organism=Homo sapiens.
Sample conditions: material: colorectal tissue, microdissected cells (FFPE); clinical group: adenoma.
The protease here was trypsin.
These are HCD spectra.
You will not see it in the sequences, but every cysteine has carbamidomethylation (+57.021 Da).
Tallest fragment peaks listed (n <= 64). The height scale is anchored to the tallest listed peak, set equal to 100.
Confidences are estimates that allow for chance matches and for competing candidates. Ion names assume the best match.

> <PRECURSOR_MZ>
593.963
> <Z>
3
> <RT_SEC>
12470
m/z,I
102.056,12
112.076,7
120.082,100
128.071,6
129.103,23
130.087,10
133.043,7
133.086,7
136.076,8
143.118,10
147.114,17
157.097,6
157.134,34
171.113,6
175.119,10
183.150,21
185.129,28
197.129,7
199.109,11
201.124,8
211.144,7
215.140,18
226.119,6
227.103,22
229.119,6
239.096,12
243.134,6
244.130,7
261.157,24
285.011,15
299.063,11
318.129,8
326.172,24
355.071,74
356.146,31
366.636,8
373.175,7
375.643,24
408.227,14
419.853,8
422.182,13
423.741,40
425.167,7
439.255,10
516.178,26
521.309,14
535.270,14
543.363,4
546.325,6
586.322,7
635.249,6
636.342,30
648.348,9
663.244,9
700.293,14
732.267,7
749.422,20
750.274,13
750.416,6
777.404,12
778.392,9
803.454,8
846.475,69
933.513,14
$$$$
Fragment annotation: {"y1 +K": 147.114, "y2 +N": 261.157, "y3 +F": 408.227, "y4 +L": 521.309, "y5 +D": 636.342, "y6 +L": 749.422, "y7 +P": 846.475, "y7++": 423.741, "y8 +S": 933.513, "b2 +LA": 185.129, "y1-H2O": 129.103, "y1-NH3": 130.087, "y2-NH3": 244.130, "a2": 157.134, "int. PL-CO": 183.150, "int. PE-CO": 199.109, "int. LD-CO": 201.124, "int. PL": 211.144, "int. PE": 227.103, "int. LD": 229.119, "int. PLD": 326.172, "int. PEE": 356.146, "int. PLDL": 439.255, "int. PEEC": 516.178, "int. PEECF": 663.244, "immonium E": 102.056, "immonium F": 120.082, "immonium C(cam)": 133.043}
Best hit: LAPEECFSPLDLFNK
Confidence in the match: confident
Modifications: only the fixed ones; Chemical formula: C81H122N18O25S; Share of listed intensity explained: 62%; Protein match: RNA/RNP complex-1-interacting phosphatase (DUSP11, O75319); Protein positions: 65-79; Protein's organism: Homo sapiens; Neutral mass: 1778.867 Da